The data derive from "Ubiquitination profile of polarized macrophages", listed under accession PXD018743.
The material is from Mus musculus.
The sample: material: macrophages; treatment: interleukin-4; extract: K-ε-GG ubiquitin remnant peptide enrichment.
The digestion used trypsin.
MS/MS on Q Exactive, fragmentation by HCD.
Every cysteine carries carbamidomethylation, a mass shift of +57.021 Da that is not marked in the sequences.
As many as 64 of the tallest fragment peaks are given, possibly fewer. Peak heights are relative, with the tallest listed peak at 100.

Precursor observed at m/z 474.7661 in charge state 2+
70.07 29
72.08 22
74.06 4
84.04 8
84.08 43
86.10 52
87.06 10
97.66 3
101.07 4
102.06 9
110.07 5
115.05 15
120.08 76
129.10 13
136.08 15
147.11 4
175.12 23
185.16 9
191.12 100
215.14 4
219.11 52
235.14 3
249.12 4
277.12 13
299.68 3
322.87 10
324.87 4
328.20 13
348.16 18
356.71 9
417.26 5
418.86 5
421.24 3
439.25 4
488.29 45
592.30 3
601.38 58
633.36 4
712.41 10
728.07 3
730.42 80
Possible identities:
1) AFEIAK(+114.04)R	firm, 99%
Mods: a diglycine remnant of ubiquitin on K6
Monoisotopic mass: 947.5189 Da
Mass error: -1.3 ppm
Intensity explained: 71%
Bonds covered: 6 of 6
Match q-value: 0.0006
Neutral mass: 947.518 Da
Residues whose order the peaks leave open: none
Peaks accounted for: 175.12 [y1]; 417.26 [y2]; 488.29 [y3]; 601.38 [y4]; 730.42 [y5]; 439.25 [y6^2+]; 219.11 [b2]; 348.16 [b3]; 712.41 [y5-H2O]; 356.71 [y5-H2O^2+]; 191.12 [a2]; 249.12 [int FE-CO]; 277.12 [int FE]; 84.04 [immonium E-H2O]; 86.10 [immonium L/I]; 102.06 [immonium E]; 120.08 [immonium F]